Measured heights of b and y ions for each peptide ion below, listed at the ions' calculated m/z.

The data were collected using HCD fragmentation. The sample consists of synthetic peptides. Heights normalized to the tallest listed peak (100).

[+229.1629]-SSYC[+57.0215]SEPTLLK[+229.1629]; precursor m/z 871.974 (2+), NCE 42
317.20 <59> b1;
376.28 <100> y1;
404.23 <67> b2;
489.36 <49> y2;
567.30 <35> b3;
602.44 <21> y3;
703.49 <7> y4;
727.33 <36> b4;
800.54 <44> y5;
814.36 <29> b5;
929.59 <3> y6;
943.40 <45> b6;
1016.62 <4> y7;
1040.46 <7> b7;
1141.50 <9> b8;
1176.65 <2> y8;
1254.59 <4> b9;
1367.67 <1> b10

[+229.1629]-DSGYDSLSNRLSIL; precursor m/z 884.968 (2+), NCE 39
132.10 <3> y1;
245.19 <5> y2;
345.20 <87> b1;
432.23 <24> b2;
489.25 <26> b3;
601.40 <9> y5;
652.31 <24> b4;
662.82 <21> b10++;
715.45 <5> y6;
719.36 <2> b11++;
762.88 <14> b12++;
767.34 <100> b5;
802.48 <9> y7;
819.42 <8> b13++;
854.37 <57> b6;
915.56 <6> y8;
967.46 <24> b7;
1002.59 <70> y9;
1054.49 <11> b8;
1117.62 <8> y10;
1168.53 <8> b9;
1280.68 <4> y11;
1337.71 <7> y12;
1424.74 <27> y13

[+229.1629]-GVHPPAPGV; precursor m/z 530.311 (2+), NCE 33
272.16 <46> y3;
287.19 <2> b1;
310.69 <19> b4++;
343.20 <2> y4;
359.22 <4> b5++;
386.26 <17> b2;
394.73 <72> b6++;
440.25 <4> y5;
443.26 <2> b7++;
471.77 <7> b8++;
523.32 <100> b3;
537.30 <58> y6;
620.37 <3> b4;
788.46 <13> b6

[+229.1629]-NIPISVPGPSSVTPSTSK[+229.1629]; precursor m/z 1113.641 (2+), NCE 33
344.21 <35> b1;
376.28 <9> y1;
457.30 <91> b2;
463.31 <4> y2;
554.35 <5> b3;
667.43 <19> b4;
687.38 <18> y12++;
748.44 <51> y5;
754.47 <44> b5;
849.49 <21> y6;
853.53 <63> b6;
885.50 <8> y16++;
948.56 <4> y7;
1035.59 <6> y8;
1219.67 <9> y10;
1276.69 <7> y11;
1373.75 <100> y12;
1377.79 <4> b12;
1472.82 <7> y13;
1559.85 <8> y14;
1769.98 <8> y16

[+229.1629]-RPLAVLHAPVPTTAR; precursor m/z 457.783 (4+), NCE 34
175.12 <12> y1;
246.16 <1> y2;
273.16 <30> y5++;
334.23 <2> b4++;
339.56 <54> b7+++;
347.20 <6> y3;
363.24 <20> b8+++;
383.76 <11> b5++;
395.59 <9> b9+++;
428.61 <3> b10+++;
440.30 <100> b6++;
448.25 <13> y4;
508.83 <68> b7++;
544.35 <51> b8++;
545.30 <83> y5;
592.88 <2> b9++;
642.41 <2> b10++;
644.37 <4> y6;
741.43 <14> y7;
766.51 <4> b5;
879.60 <11> b6

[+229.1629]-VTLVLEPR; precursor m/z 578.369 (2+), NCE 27
175.12 <4> y1;
272.17 <100> y2;
329.24 <10> b1;
430.29 <3> b2;
514.30 <2> y4;
543.37 <5> b3;
613.37 <2> y5;
642.44 <7> b4;
726.45 <1> y6;
755.52 <7> b5;
827.50 <7> y7;
884.57 <48> b6

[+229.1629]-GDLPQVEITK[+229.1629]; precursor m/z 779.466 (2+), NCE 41
287.19 <5> b1;
376.28 <19> y1;
402.22 <100> b2;
477.32 <21> y2;
515.30 <31> b3;
590.41 <15> y3;
612.36 <5> b4;
719.45 <14> y4;
740.41 <19> b5;
818.52 <10> y5;
839.48 <10> b6;
946.58 <3> y6;
968.53 <18> b7;
1043.63 <19> y7;
1081.61 <4> b8;
1156.71 <4> y8;
1182.66 <2> b9

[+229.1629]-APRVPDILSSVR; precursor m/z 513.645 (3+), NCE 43
175.12 <64> y1;
274.19 <6> y2;
277.68 <68> b3++;
301.21 <54> b1;
327.22 <3> b4++;
361.22 <6> y3;
375.74 <2> b5++;
398.26 <2> b2;
433.26 <100> b6++;
443.75 <3> y8++;
448.25 <23> y4;
489.80 <18> b7++;
546.34 <10> b8++;
554.36 <1> b3;
561.34 <18> y5;
589.86 <10> b9++;
619.86 <11> y11++;
633.37 <6> b10++;
674.42 <32> y6;
682.91 <3> b11++;
789.45 <9> y7;
865.51 <3> b6;
886.50 <20> y8;
978.59 <1> b7;
985.57 <4> y9

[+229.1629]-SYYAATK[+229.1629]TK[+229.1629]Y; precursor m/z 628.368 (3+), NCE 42
317.20 <86> b1;
480.27 <75> b2;
499.33 <8> y4++;
539.34 <56> y2;
585.37 <20> y6++;
620.89 <21> y7++;
622.36 <19> b7++;
640.39 <63> y3;
643.33 <97> b3;
672.88 <10> b8++;
702.42 <25> y8++;
714.37 <100> b4;
783.95 <24> y9++;
785.40 <86> b5;
886.45 <32> b6;
997.64 <15> y4;
1098.69 <19> y5;
1169.73 <23> y6;
1240.77 <16> y7

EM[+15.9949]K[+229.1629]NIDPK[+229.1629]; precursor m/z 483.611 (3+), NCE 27
237.17 <16> y2++;
277.09 <3> b2;
294.68 <3> y3++;
317.68 <1> b3++;
374.70 <11> b4++;
376.28 <10> y1;
431.24 <11> b5++;
473.33 <100> y2;
488.75 <10> b6++;
586.87 <10> y6++;
588.36 <34> y3;
634.34 <3> b3;
701.44 <5> y4;
748.39 <2> b4;
815.48 <1> y5;
976.50 <1> b6

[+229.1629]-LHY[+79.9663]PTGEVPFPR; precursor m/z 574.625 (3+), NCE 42
175.12 <15> y1;
240.66 <25> b2++;
258.65 <5> y4++;
272.17 <22> y2;
343.25 <54> b1;
362.18 <37> b3++;
410.70 <4> b4++;
419.24 <7> y3;
461.23 <6> b5++;
480.31 <100> b2;
489.74 <8> b6++;
500.27 <3> y9++;
516.29 <67> y4;
554.26 <9> b7++;
615.36 <25> y5;
723.34 <28> b3;
744.40 <6> y6;
801.43 <26> y7;
902.47 <15> y8;
999.53 <12> y9;
1107.51 <2> b7

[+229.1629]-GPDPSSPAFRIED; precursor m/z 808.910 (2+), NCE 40
287.19 <22> b1;
384.24 <3> b2;
499.27 <100> b3;
532.27 <3> y4;
621.33 <6> b10++;
679.34 <2> y5;
683.36 <6> b5;
742.39 <7> b12++;
770.39 <11> b6;
847.43 <9> y7;
934.46 <3> y8;
938.48 <7> b8;
1021.49 <3> y9;
1085.55 <2> b9;
1118.55 <67> y10

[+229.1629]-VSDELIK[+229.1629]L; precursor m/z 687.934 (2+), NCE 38
132.10 <1> y1;
329.24 <66> b1;
416.27 <19> b2;
489.36 <76> y2;
531.30 <98> b3;
602.44 <39> y3;
622.39 <100> b7++;
660.34 <64> b4;
715.53 <27> y4;
773.42 <74> b5;
844.57 <61> y5;
886.51 <59> b6;
959.60 <12> y6;
1046.63 <68> y7

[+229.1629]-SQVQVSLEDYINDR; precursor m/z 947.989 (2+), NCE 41
175.12 <100> y1;
290.15 <12> y2;
317.20 <58> b1;
404.19 <11> y3;
445.26 <93> b2;
517.27 <9> y4;
544.33 <50> b3;
672.39 <75> b4;
680.34 <94> y5;
771.46 <26> b5;
795.36 <16> y6;
858.49 <19> b6;
924.41 <4> y7;
971.57 <3> b7;
1037.49 <4> y8;
1100.61 <4> b8;
1124.52 <10> y9;
1215.64 <15> b9;
1223.59 <5> y10;
1351.65 <4> y11;
1450.72 <3> y12;
1578.78 <1> y13